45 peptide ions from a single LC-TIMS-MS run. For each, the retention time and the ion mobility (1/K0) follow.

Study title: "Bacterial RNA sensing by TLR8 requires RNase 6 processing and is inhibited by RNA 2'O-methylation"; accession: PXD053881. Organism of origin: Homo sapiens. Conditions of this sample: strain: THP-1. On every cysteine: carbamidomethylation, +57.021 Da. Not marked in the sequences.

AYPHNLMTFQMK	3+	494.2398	51.0	0.771
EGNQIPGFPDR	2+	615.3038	42.6	0.897
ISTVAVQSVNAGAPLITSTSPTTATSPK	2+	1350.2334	66.7	1.372
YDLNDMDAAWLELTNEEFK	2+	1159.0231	92.3	1.247
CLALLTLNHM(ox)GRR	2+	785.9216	39.4	1.103
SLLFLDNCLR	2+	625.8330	75.6	0.915
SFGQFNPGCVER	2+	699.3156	46.2	0.963
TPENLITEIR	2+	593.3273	53.4	0.907
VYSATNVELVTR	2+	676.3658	42.2	0.951
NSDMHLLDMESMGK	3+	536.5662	55.3	0.767
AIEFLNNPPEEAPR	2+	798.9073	56.9	1.009
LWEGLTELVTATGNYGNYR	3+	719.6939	87.3	0.991
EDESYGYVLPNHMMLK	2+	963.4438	65.0	1.141
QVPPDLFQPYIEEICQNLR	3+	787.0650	91.3	0.978
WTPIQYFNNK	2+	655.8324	67.3	0.913
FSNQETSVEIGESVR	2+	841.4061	40.8	1.039
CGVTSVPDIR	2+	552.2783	34.6	0.862
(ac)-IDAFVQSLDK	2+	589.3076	51.6	0.877
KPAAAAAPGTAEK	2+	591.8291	4.2	0.945
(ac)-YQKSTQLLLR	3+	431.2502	27.0	0.772
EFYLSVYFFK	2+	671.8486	87.8	0.955
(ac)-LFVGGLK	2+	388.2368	68.2	0.736
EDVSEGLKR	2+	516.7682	8.8	0.848
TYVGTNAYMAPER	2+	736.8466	34.2	0.992
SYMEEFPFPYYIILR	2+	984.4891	93.0	1.150
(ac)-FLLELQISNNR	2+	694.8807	92.2	0.965
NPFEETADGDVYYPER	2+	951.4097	56.5	1.084
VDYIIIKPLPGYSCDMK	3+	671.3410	71.0	0.899
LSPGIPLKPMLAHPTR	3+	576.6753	48.5	0.884
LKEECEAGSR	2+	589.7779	2.7	0.885
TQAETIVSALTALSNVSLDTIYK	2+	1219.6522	95.2	1.489
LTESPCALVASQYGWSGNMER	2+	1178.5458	72.1	1.230
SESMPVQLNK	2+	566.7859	28.7	0.864
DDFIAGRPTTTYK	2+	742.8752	30.5	1.011
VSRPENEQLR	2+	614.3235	7.6	0.923
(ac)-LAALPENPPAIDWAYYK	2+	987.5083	85.3	1.162
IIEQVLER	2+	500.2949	36.6	0.830
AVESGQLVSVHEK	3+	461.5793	17.4	0.787
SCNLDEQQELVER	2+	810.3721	32.4	1.038
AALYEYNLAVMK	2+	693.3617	65.9	0.971
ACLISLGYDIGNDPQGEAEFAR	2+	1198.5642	79.0	1.247
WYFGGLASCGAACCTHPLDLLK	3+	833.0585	82.9	1.005
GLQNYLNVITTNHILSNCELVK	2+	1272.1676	83.5	1.379
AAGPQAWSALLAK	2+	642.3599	68.9	0.928
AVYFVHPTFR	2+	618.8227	46.6	0.932